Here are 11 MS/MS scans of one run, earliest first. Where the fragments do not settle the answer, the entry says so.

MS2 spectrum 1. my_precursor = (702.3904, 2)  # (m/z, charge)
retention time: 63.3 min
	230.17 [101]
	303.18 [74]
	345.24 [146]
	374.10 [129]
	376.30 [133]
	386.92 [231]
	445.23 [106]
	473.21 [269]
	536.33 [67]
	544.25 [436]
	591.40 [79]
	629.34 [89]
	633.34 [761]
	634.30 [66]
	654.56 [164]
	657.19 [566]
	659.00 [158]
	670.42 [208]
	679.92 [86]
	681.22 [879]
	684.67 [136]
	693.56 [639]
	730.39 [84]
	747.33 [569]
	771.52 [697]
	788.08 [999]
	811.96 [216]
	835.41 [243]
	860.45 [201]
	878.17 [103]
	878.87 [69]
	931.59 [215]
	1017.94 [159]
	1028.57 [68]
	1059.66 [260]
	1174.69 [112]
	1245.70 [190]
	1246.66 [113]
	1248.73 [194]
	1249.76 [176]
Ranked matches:
#1 [TMT6plex]-DGAAINPC[Carbamidomethyl]K[TMT6plex] | 99%
Calculated mass: 1402.7644 Da
Matched intensity: 54%
Precursor neutral mass: 1402.766 Da
Residues the ladder does not order: G2-A3
Identified fragments:
y1: 376.30
y2: 536.33
y3: 633.34
y4: 747.33
y5: 860.45
y6: 931.59
y8: 1059.66
b1: 345.24
b3: 473.21
b4: 544.25
b5: 657.19
b6: 771.52
b8: 1028.57
y4-NH3: 730.39
a3: 445.23
a5: 629.34
a2 or y4++: 374.10
precursor-H2O++: 693.56
y3 isotope: 634.30

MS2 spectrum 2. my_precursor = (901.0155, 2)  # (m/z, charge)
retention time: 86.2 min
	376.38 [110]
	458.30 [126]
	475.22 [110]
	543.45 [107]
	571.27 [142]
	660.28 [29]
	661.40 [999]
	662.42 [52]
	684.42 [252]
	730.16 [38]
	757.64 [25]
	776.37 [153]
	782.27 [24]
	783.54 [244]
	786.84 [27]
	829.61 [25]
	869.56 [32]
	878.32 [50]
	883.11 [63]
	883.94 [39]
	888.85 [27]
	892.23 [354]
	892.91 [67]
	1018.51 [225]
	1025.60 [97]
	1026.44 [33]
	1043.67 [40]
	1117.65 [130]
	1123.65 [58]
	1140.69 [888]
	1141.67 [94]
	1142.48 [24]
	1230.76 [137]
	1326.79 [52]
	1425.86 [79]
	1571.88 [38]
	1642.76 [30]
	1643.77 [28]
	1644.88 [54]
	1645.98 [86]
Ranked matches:
#1 [TMT6plex]-GGNILVNQN[Deamidated]GEVK[TMT6plex] | 99%
Calculated mass: 1800.0147 Da
Matched intensity: 85%
Precursor neutral mass: 1800.016 Da
Residues the ladder does not order: G1-N3, N7-Q8, G10-E11
Identified fragments:
y1: 376.38
y2: 475.22
y4: 661.40
y5: 776.37
y7: 1018.51
y8: 1117.65
y9: 1230.76
b3: 458.30
b4: 571.27
b5: 684.42
b6: 783.54
b8: 1025.60
b9: 1140.69
b12: 1425.86
b9-NH3: 1123.65
a4: 543.45
a7: 869.56
precursor-H2O++: 892.23
y4 isotope: 662.42
b8 isotope: 1026.44
b9 isotope: 1141.67

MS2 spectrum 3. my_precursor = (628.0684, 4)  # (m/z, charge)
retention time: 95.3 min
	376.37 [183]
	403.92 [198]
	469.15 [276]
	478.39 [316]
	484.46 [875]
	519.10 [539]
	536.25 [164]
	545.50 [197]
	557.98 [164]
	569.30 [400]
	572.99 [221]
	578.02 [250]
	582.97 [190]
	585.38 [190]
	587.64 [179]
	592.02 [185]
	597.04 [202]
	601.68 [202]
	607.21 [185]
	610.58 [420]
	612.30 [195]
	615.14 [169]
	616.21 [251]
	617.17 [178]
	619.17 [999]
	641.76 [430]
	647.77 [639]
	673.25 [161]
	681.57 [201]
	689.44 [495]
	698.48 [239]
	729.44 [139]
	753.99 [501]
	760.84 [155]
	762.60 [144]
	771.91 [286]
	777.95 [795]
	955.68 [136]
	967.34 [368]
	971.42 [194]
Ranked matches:
#1 [TMT6plex]-THTPGTMPMVIFPEGVTHN[Deamidated]GR | 75%
Precursor neutral mass: 2508.244 Da
Identified fragments:
y5: 585.38
y9: 967.34
y10++: 557.98
y13++: 729.44
y14++: 777.95
y14+++: 519.10
y18++: 971.42
y18+++: 647.77
y19+++: 681.57
b3: 569.30
b7++: 478.39
b10++: 641.76
b11++: 698.48
b12++: 771.91
b11-H2O++: 689.44
y4 or y9++: 484.46

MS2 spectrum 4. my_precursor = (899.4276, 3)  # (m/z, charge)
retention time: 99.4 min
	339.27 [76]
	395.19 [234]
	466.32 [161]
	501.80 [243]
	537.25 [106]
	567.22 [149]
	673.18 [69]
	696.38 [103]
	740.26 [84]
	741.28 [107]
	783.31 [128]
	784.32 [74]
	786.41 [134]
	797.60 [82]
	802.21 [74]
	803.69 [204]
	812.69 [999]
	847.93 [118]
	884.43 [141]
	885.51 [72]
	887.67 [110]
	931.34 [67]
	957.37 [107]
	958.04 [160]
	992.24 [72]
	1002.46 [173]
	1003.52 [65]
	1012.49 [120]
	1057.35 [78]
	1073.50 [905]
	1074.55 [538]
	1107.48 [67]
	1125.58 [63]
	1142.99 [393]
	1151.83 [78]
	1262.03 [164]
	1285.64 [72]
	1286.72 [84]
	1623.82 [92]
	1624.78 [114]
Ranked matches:
#1 [TMT6plex]-AADADEEAAPLQC[Carbamidomethyl]IQTSETAGYR | 99%
Calculated mass: 2695.2598 Da
Matched intensity: 81%
Precursor neutral mass: 2695.261 Da
Residues the ladder does not order: A1-E7, P10-Q12, G21-Y22
Identified fragments:
y3: 395.19
y4: 466.32
y5: 567.22
y6: 696.38
y7: 783.31
y8: 884.43
y9: 1012.49
y10: 1125.58
y11: 1285.64
y14: 1623.82
y14++: 812.69
y15++: 847.93
b7: 931.34
b8: 1002.46
b8++: 501.80
b9: 1073.50
b9++: 537.25
b13++: 786.41
b16++: 957.37
b20++: 1151.83
b22++: 1262.03
b17-H2O++: 992.24
b20-H2O++ or b20-NH3++: 1142.99
y8 isotope: 885.51
b9 isotope: 1074.55
y14 isotope: 1624.78

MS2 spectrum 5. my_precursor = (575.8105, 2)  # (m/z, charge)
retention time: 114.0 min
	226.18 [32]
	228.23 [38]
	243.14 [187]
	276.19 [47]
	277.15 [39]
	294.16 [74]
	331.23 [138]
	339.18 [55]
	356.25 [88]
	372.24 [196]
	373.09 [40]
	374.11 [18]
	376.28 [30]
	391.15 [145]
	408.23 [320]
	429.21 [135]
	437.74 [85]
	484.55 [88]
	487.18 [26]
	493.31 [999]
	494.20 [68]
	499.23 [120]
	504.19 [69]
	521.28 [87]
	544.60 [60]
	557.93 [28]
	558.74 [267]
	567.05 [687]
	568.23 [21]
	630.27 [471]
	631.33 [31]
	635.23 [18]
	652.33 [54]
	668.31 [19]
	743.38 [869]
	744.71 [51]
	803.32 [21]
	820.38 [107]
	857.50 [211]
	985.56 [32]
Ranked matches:
#1 [TMT6plex]-TPAMINQF | 99%
Calculated mass: 1149.6055 Da
Matched intensity: 58%
Precursor neutral mass: 1149.606 Da
Residues the ladder does not order: P2-A3
Identified fragments:
y2: 294.16
y3: 408.23
y4: 521.28
y5: 652.33
y7: 820.38
b1: 331.23
b3: 499.23
b4: 630.27
b5: 743.38
b6: 857.50
b7: 985.56
y2-H2O: 276.19
y3-NH3: 391.15
y4-NH3: 504.19
y5-NH3: 635.23
y7-NH3: 803.32
precursor-H2O++: 567.05
b4 isotope: 631.33

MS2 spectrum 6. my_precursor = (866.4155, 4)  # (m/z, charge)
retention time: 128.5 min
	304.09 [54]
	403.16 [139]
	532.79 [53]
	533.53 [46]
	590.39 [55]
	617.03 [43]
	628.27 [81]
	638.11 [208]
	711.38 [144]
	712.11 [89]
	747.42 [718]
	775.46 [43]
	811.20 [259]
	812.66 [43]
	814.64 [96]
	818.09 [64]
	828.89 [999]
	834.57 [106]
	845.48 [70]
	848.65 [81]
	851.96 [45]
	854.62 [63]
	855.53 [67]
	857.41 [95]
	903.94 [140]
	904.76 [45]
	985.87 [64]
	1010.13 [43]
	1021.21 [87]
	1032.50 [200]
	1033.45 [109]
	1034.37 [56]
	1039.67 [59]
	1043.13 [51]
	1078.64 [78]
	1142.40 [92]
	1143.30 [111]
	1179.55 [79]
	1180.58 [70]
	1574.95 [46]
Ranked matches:
#1 [TMT6plex]-IAHPDVSDPLFAYPDTDAQFGDDQDVVER via the M+1 peak | 90%
Calculated mass: 3460.6262 Da
Matched intensity: 52%
Precursor neutral mass: 3461.633 Da (M+1 peak)
Residues the ladder does not order: I1-D8, P9-L10, D15-Q19, G21-V26, E28-R29
Identified fragments:
y2: 304.09
y3: 403.16
y9: 1032.50
y10: 1179.55
y10++: 590.39
y15++: 855.53
y16++: 903.94
y17++: 985.87
y18++: 1021.21
b8++: 532.79
b10++: 638.11
b11++: 711.38
b13++: 828.89
a6: 834.57
y9 isotope: 1033.45
y10 isotope: 1180.58

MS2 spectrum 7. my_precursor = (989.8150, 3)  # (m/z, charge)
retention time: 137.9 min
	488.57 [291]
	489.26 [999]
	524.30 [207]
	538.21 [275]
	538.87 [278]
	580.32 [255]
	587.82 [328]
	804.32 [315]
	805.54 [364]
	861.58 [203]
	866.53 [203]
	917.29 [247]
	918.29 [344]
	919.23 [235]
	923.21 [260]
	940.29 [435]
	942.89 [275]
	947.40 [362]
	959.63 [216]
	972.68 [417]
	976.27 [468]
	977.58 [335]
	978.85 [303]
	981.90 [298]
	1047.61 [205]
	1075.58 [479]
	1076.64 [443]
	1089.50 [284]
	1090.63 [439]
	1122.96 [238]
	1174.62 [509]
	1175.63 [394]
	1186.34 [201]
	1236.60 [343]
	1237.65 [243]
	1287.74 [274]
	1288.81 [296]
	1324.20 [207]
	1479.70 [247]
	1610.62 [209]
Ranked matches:
#1 [TMT6plex]-FNAQNN[Deamidated]GVVLAMNQFGDLSHEEFR | 30%
#2 [TMT6plex]-FNAQN[Deamidated]NGVVLAMNQFGDLSHEEFR | 30%
#3 [TMT6plex]-FN[Deamidated]AQNNGVVLAMNQFGDLSHEEFR | 15%
#4 [TMT6plex]-FNAQ[Deamidated]NNGVVLAMNQFGDLSHEEFR | 10%
Precursor neutral mass: 2966.423 Da
Identified fragments (first sequence):
y4: 580.32
y6: 804.32
y9: 1089.50
y10: 1236.60
y13++: 805.54
y16++: 947.40
b8: 1075.58
b9: 1174.62
b9++: 587.82
b10: 1287.74
b14++: 866.53
b15++: 940.29
b16-H2O++: 959.63
a8: 1047.61
b9 isotope: 1175.63
y10 isotope: 1237.65

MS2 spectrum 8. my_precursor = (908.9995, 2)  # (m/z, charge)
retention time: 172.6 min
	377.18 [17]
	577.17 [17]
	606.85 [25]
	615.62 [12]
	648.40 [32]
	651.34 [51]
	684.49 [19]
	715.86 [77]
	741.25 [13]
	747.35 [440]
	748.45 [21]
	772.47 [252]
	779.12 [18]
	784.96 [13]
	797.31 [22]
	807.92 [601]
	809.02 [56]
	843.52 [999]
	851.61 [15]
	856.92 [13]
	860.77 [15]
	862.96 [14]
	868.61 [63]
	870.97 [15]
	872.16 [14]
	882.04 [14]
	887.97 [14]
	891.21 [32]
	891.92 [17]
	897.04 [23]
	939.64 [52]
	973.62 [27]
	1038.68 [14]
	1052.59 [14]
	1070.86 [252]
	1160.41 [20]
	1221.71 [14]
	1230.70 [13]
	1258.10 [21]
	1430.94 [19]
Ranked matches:
#1 [TMT6plex]-FAEAVPEGSLAELAAL | 90%
Calculated mass: 1815.9821 Da
Matched intensity: 22%
Precursor neutral mass: 1815.984 Da
Residues the ladder does not order: F1-A4, P6-L16
Identified fragments:
y11: 1070.86
b4: 648.40
b5: 747.35
b5 isotope: 748.45

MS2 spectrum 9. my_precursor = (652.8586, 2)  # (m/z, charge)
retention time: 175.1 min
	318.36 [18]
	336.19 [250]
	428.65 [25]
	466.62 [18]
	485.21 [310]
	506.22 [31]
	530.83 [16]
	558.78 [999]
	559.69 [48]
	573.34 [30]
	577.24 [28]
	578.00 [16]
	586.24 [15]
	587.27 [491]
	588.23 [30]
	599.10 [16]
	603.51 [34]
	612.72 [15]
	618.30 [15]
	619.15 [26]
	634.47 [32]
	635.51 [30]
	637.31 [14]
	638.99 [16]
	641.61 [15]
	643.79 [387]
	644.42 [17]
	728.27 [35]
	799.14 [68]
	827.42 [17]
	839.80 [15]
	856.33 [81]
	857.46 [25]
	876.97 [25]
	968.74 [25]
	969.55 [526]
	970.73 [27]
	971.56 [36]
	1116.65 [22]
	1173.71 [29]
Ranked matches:
#1 [TMT6plex]-FTSYAGLFGL | 99%
Calculated mass: 1303.7015 Da
Matched intensity: 37%
Precursor neutral mass: 1303.703 Da
Residues the ladder does not order: F1-Y4
Identified fragments:
y3: 336.19
y5: 506.22
y6: 577.24
b4: 728.27
b6: 856.33
b7: 969.55
b8: 1116.65
b9: 1173.71
precursor-H2O++: 643.79
b6 isotope: 857.46
b7 isotope: 970.73

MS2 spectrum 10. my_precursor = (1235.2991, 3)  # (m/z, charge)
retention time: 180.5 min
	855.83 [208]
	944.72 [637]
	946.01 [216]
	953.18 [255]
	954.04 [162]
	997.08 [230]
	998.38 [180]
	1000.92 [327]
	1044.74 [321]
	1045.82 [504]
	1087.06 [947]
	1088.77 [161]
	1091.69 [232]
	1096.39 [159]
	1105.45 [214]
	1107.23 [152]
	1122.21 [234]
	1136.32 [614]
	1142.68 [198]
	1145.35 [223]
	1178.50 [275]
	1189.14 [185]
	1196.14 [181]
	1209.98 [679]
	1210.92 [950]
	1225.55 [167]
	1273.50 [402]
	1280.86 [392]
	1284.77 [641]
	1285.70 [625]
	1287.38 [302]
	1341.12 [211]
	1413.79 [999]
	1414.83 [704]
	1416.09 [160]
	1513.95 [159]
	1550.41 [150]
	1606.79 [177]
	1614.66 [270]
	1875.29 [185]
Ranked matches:
#1 [TMT6plex]-THSYDPLVQFSDLATLATVEPATLMAAYYQR via the M+2 peak | 60%
Precursor neutral mass: 3702.875 Da (M+2 peak)
Identified fragments:
y11: 1284.77
y12: 1413.79
y23++: 1280.86
b8: 1142.68
b15++: 953.18
b17++: 1044.74
b19++: 1145.35
b20++: 1209.98
y8-NH3: 998.38
b19-H2O++: 1136.32
y11 isotope: 1285.70
y12 isotope: 1414.83

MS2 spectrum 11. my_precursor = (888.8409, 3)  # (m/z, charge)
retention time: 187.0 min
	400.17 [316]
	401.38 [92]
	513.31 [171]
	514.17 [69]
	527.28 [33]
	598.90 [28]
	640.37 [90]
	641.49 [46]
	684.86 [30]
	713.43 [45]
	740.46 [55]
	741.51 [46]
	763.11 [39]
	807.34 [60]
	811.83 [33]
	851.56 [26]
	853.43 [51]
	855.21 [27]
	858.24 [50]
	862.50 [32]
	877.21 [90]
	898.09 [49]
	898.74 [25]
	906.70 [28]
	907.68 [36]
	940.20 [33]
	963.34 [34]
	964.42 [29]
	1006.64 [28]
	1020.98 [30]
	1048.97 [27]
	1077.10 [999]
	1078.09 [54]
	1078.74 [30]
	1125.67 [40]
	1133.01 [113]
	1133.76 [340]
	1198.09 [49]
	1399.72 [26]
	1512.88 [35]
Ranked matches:
#1 [TMT6plex]-AILLPQ[Deamidated]ETVDDVSSLLNILPQR | 75%
Precursor neutral mass: 2663.501 Da
Identified fragments:
y3: 400.17
y4: 513.31
y6: 740.46
y7: 853.43
b3: 527.28
b4: 640.37
b11++: 713.43
b12++: 763.11
b18++: 1077.10
b19++: 1133.01
y4 isotope: 514.17
b4 isotope: 641.49

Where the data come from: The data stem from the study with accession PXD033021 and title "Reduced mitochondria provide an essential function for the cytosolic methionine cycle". The sample analysed here came from Paratrimastix pyriformis. Experimental condition: material: cells; tmt channels: differential centrifugation subcellular fractions (LOPIT). Proteins were subjected to digestion with trypsin. Tandem mass spectra were obtained on Orbitrap Fusion by means of CID fragmentation. Fragment m/z values are accurate only to about 0.5.